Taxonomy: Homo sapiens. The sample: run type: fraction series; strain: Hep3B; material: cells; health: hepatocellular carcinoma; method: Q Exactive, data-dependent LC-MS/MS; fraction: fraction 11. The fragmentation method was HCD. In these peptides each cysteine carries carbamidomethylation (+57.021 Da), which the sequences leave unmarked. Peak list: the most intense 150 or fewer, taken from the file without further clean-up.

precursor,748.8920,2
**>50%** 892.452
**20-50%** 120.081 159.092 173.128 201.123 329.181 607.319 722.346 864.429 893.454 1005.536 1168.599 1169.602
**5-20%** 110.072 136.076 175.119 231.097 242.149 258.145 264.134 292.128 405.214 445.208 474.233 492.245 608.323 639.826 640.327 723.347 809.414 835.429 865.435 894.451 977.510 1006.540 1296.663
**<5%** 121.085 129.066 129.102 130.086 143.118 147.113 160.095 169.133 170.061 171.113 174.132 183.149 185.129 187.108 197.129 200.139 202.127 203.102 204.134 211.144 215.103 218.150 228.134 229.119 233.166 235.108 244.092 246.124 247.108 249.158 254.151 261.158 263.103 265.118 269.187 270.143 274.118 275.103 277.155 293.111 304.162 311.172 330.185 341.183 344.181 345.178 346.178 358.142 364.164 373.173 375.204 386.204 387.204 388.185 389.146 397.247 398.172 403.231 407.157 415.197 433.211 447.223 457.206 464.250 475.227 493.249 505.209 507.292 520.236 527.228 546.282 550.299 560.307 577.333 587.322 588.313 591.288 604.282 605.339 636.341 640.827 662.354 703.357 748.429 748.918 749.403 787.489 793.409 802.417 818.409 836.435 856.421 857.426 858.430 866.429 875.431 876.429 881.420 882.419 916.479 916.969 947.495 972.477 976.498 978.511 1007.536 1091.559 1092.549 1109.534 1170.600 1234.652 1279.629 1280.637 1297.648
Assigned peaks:
y1 175.119
y2 304.162
y3 403.231
y4 550.299
y5 607.319
y6 722.346
y7 835.429
y8 892.452
y9 1005.536
y10 1168.599
y11 1296.663
b2 201.123
b3 329.181
b4 492.245
b6 662.354
y3-NH3 386.204
y7-NH3 818.409
y8-NH3 875.431
y11-NH3 1279.629
y11-H2O++ 639.826
b3-H2O 311.172
b4-H2O 474.233
b5-H2O 587.322
a2 173.128
a4 464.250
int(LG-CO) 143.118
int(LG) 171.113
int(LD) 229.119
int(LQ) 242.149
int(YL-CO) 249.158
int(QY-CO) 264.134
int(YL) 277.155
int(QY) 292.128
int(LQY) 405.214
int(LDGF) 433.211
imm(F) 120.081
imm(Y) 136.076
imm(F) M+1 121.085
a2 M+1 174.132
b2 M+1 202.127
b3 M+1 330.185
b4 M+1 493.249
y5 M+1 608.323
y11-H2O++ M+1 640.327
y11-H2O++ M+2 640.827
y6 M+1 723.347
y7 M+1 836.435
y8-NH3 M+1 876.429
y8 M+1 893.454
y8 M+2 894.451
y9 M+1 1006.540
y9 M+2 1007.536
y10 M+1 1169.602
y10 M+2 1170.600
y11-NH3 M+1 1280.637
Proposed sequence: SLQYLGLDGFVER, 0.99
Precursor error: +1.6 ppm | Explained intensity: 67% | Stretches of unproven order: S1-L2